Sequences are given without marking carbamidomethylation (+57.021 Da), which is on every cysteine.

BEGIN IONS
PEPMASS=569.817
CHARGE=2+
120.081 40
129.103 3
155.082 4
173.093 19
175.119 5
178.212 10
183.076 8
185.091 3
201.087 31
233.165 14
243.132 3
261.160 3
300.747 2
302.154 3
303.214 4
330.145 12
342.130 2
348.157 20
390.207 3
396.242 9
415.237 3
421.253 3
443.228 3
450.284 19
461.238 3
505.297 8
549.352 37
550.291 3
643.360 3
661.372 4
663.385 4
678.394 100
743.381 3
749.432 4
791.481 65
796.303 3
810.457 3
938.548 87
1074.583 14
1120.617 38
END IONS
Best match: EAFLEVFRK - 99%
Molecular formula: C54H83N13O14; Backbone bonds with an ion: 7 of 8; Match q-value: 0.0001; Observed mass: 1137.619 Da; Residues whose order the peaks leave open: R8-K9
Peak labels:
immonium F: 120.081
y1-H2O: 129.103
a2: 173.093
b2-H2O: 183.076
b2: 201.087
int FL-CO: 233.165
int LE: 243.132
int FL: 261.160
y2: 303.214
b3-H2O: 330.145
b3: 348.157
int FLE: 390.207
y6^2: 396.242
b4-H2O: 443.228
y3: 450.284
b4: 461.238
y8^2: 505.297
y4: 549.352
y5-NH3: 661.372
y5: 678.394
y6: 791.481
y7: 938.548

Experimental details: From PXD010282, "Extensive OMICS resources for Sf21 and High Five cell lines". Species listed for the study: Spodoptera frugiperda and Trichoplusia ni. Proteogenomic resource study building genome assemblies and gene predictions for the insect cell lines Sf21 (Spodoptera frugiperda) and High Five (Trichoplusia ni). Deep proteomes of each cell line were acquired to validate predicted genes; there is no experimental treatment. The sample: strain: High Five; material: cells; extract: tryptic peptides, high pH reversed-phase prefractionated; method: MaxQuant Andromeda peak list, HCD FTMS. Digestion: trypsin. These are deconvoluted peaks, so an ion of higher charge, the precursor included, can appear at its 1+ m/z.